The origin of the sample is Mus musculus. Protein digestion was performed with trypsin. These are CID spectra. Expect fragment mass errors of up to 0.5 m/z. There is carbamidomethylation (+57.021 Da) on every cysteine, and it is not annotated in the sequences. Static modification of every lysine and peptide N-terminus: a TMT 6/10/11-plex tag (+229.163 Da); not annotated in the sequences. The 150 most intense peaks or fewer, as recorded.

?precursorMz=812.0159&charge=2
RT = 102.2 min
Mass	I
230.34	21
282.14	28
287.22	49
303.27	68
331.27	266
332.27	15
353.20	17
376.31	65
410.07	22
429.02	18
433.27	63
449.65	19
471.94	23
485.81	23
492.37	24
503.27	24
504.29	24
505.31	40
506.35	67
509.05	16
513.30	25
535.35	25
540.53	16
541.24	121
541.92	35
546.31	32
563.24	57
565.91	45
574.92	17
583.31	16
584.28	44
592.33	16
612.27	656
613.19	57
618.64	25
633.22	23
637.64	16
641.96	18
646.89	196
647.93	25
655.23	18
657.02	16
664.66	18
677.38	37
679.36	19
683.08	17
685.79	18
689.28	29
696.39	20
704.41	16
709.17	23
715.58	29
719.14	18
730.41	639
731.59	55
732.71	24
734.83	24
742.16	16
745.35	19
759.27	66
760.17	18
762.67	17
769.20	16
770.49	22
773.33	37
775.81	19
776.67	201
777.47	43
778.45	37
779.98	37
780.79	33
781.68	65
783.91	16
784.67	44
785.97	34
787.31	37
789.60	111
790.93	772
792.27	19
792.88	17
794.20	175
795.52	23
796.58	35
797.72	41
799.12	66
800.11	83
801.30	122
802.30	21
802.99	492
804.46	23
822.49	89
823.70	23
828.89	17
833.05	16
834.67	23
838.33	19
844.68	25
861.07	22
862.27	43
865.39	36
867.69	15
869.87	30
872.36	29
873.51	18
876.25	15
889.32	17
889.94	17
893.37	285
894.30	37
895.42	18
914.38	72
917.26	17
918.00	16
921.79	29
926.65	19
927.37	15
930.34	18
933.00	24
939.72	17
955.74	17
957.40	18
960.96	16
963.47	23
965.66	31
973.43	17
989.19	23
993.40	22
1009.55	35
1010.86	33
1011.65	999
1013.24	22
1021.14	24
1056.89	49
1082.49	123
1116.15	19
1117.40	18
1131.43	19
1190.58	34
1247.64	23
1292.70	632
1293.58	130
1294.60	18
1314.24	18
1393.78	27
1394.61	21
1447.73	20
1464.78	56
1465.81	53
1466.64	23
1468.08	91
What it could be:
- TPLAPLAPSLGK: near certain
Calculated monoisotopic mass: 1622.0173 Da
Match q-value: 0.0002
Protein: Neuron navigator 1 (Nav1, Q8CH77)
Location: 162-173
Species: Mus musculus
Measured neutral mass: 1622.017 Da
Peaks accounted for: 331.27 [b1], 376.31 [y1], 410.07 [b2-H2O], 433.27 [y2], 513.30 [a3], 541.24 [b3], 546.31 [y3], 584.28 [a4], 612.27 [b4], 613.19 [b4 M+1], 633.22 [y4], 646.89 [y11²⁺], 730.41 [y5], 731.59 [y5 M+1], 801.30 [y6], 802.30 [y6 M+1], 802.99 [prec-H2O²⁺], 804.46 [b6-H2O], 822.49 [b6], 893.37 [b7], 894.30 [b7 M+1], 914.38 [y7], 1011.65 [y8], 1082.49 [y9], 1190.58 [b10], 1247.64 [b11], 1292.70 [y11], 1293.58 [y11 M+1]